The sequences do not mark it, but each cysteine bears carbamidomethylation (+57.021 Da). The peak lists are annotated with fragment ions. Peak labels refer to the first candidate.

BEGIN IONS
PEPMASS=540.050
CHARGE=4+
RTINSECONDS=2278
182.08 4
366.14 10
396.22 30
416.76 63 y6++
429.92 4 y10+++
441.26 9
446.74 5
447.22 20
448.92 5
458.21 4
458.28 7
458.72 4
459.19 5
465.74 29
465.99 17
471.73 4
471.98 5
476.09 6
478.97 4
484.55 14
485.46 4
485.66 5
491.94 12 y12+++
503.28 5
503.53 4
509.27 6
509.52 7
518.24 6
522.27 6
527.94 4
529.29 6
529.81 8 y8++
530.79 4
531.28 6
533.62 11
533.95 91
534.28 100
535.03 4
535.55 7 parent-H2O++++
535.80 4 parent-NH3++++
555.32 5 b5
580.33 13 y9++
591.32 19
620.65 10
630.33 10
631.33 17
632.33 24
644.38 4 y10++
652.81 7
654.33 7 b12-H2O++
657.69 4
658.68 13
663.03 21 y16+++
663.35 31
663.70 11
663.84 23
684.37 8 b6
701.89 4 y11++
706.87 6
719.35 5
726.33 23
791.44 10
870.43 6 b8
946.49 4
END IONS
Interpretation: AVVREEADKTPELRQRLF (confidence 90%)
Formula: C94H157N29O29
Protein: tRNA (uracil(54)-C(5))-methyltransferase (CHLRE_01g021150v5, A0A2K3E624)
Protein's organism: Chlamydomonas reinhardtii
Neutral mass: 2156.171 Da
Cleavage: one end was not made by the enzyme

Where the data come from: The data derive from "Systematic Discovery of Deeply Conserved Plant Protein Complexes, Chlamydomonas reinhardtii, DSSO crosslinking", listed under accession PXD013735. The sample under study is from Chlamydomonas reinhardtii. Recorded for this sample: run type: fraction series; strain: UTEX 90; material: whole-cell native extract; treatment: DSSO crosslinking (0.5 mM, 1 hour); extract: size exclusion chromatography fraction of native extract; fraction: SEC fraction 15. Proteolysis was carried out with chymotrypsin. MS instrument: Orbitrap Fusion Lumos | fragmentation: CID.